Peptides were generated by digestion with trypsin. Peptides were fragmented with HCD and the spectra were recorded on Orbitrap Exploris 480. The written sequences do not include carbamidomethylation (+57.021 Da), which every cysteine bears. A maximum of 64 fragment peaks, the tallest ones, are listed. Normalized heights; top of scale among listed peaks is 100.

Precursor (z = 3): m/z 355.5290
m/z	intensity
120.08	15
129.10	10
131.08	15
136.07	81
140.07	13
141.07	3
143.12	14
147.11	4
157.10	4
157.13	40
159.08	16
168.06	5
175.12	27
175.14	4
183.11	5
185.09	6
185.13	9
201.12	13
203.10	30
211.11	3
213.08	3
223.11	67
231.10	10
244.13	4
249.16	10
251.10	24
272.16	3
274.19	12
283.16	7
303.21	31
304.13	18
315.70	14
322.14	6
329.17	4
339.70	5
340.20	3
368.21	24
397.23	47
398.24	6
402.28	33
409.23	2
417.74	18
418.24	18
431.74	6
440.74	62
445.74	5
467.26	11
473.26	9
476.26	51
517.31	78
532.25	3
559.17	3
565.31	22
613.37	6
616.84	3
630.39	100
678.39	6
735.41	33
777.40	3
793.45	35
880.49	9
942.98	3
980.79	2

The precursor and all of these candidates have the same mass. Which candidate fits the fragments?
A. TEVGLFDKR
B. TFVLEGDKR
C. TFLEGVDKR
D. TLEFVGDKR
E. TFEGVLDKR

Candidate A. Matched b and y ions stand at 12 for A, 4 for B, 5 for C, 4 for D and 6 for E.

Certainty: 99%
Fragment annotation: y6 (735.41) | y2 (303.21) | a2 (203.10) | y1 (175.12) | y6^2 (368.21) | y4 (565.31) | y3 (418.24) | y7^2 (417.74) | Imm-F (120.08) | b2 (231.10) | y8-H2O^2 (473.26) | y4^2 (283.16) | y5 (678.39) | y5^2 (339.70) | b8^2 (445.74) | b2-H2O (213.08) | y7-NH3^2 (409.23)